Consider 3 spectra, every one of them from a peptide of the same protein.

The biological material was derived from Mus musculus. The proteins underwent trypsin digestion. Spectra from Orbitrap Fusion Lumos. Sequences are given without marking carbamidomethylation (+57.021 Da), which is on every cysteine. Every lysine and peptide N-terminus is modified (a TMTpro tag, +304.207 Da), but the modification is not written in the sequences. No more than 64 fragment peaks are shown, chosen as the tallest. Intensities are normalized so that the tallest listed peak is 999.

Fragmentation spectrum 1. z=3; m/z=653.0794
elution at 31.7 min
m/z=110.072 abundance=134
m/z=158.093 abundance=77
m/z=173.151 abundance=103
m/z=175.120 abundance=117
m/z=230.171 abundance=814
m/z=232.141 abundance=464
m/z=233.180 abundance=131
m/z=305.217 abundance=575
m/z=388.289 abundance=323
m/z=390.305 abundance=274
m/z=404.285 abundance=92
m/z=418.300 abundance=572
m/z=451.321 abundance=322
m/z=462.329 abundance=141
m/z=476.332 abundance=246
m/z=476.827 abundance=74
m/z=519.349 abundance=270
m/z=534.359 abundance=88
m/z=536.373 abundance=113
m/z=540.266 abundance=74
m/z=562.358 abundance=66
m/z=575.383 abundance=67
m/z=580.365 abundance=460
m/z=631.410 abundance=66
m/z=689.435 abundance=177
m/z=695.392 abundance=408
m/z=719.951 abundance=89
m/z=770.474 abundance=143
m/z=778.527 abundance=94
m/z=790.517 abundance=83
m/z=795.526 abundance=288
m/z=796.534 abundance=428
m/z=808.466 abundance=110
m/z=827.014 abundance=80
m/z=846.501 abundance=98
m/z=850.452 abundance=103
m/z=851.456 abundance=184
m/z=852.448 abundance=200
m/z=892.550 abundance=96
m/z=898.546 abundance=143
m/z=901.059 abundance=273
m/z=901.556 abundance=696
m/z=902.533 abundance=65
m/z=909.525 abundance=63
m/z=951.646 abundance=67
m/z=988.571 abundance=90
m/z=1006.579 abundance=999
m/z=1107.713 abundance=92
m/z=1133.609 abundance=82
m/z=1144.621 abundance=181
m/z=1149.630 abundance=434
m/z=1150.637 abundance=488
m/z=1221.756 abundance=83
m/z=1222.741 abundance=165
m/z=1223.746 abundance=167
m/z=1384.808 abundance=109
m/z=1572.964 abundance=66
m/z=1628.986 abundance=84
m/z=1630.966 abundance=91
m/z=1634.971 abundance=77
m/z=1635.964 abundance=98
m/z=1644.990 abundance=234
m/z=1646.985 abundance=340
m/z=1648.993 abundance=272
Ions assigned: 451.321 is y1, 580.365 is y2, 695.392 is y3, 909.525 is y5, 1006.579 is y6, 719.951 is y7++, 770.474 is y8++, 418.300 is b1, 519.349 is b2, 951.646 is b3, 476.332 is b3++, 575.383 is b5++, 689.435 is b7++, 562.358 is y2-H2O, 988.571 is y6-H2O, 390.305 is a1, 631.410 is int. TKP, 305.217 is cleaved tag
Candidates:
1. ITKPTIDEK (0.99)

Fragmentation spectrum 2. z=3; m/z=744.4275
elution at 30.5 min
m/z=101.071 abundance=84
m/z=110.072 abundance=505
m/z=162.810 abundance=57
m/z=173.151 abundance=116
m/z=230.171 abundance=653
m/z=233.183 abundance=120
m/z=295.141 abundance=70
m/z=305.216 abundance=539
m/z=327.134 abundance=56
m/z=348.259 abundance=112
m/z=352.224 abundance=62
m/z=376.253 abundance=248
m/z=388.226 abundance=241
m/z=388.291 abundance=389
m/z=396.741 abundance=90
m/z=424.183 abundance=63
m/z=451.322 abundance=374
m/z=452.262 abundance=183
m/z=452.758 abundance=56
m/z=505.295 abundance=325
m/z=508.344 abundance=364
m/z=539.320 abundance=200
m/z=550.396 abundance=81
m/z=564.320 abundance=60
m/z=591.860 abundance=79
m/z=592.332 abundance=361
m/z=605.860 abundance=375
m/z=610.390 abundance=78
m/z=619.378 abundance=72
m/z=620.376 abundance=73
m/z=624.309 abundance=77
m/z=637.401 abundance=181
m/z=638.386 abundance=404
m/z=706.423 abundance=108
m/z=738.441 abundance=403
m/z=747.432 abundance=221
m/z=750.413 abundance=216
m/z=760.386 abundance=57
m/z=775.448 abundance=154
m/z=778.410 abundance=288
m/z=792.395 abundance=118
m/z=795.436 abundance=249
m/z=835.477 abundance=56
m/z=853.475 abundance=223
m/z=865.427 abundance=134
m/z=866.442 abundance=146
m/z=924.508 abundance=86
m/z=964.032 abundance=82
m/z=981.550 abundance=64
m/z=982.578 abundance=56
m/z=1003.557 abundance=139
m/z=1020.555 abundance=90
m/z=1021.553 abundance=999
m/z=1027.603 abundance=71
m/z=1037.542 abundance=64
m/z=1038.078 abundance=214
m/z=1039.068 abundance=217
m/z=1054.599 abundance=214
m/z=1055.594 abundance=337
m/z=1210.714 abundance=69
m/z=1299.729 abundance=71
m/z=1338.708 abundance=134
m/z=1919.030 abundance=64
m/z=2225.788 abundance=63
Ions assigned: 451.322 is y1, 508.344 is y2, 738.441 is y4, 924.508 is y6, 1021.553 is y7, 376.253 is b1, 505.295 is b2, 592.332 is b3, 778.410 is b4, 1210.714 is b5, 605.860 is b5++, 619.378 is y3-H2O, 348.259 is a1, 750.413 is a4, 706.423 is int. SWK, 305.216 is cleaved tag
Candidates:
1. AESWKPADTEGK (0.99)

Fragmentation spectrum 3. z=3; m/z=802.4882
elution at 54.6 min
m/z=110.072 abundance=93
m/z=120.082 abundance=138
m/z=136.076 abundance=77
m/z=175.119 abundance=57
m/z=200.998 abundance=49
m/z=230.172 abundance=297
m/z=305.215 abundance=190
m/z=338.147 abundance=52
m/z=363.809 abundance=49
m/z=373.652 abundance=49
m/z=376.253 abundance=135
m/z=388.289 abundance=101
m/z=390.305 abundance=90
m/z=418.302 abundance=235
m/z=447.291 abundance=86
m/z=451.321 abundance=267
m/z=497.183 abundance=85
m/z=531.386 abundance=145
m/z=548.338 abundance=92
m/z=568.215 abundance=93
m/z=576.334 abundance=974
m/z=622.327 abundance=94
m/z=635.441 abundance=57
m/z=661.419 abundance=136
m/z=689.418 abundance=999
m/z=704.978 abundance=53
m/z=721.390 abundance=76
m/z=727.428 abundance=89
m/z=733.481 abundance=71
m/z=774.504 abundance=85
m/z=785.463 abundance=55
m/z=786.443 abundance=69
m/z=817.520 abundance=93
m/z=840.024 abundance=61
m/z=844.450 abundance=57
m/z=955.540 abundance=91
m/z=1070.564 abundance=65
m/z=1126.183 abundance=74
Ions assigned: 451.321 is y1, 727.428 is y3, 955.540 is y5, 1070.564 is y6, 418.302 is b1, 531.386 is b2, 733.481 is b4, 840.024 is b10++, 390.305 is a1, 661.419 is int. KDL, 120.082 is imm F, 305.215 is cleaved tag
Candidates:
1. LLTTIGKDLDFEK (0.99)

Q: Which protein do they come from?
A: Eukaryotic translation initiation factor 4 gamma 3 (Eif4g3, Q80XI3).